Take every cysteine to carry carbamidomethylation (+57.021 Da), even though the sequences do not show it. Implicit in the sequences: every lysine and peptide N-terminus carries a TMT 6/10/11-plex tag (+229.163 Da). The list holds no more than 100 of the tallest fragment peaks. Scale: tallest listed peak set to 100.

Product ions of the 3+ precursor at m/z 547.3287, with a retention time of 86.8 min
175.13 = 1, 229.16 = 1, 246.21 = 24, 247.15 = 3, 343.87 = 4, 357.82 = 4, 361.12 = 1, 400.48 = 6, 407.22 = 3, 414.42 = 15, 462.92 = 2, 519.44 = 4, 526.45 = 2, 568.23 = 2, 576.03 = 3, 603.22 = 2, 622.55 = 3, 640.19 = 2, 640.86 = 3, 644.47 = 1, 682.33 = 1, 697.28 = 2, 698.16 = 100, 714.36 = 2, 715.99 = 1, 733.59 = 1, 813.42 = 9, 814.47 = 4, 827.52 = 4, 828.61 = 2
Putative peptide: RTNIIPIIEDAR, secure
Chemical formula: C69[13C]4H127N20[15N]O21 | Theoretical neutral mass: 1638.9620 Da | Error: +1.4 ppm | Matched intensity: 83% | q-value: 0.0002 | Species: Paratrimastix pyriformis
Ion assignments: y2 at 246.21, y5 at 603.22, y7 at 813.42, y7++ at 407.22, b4++ at 357.82, b5 at 827.52, b5++ at 414.42, b6++ at 462.92, b7++ at 519.44, b8++ at 576.03, b10++ at 698.16, y7 isotope at 814.47, b5 isotope at 828.61

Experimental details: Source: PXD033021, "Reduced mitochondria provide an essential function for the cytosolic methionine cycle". Sample from Paratrimastix pyriformis. Conditions of this sample: material: cells; tmt channels: differential centrifugation subcellular fractions (LOPIT). The digest was prepared with trypsin. Mass spectrometer: Orbitrap Fusion. Fragmentation method: CID. Fragment tolerance: 0.5 m/z.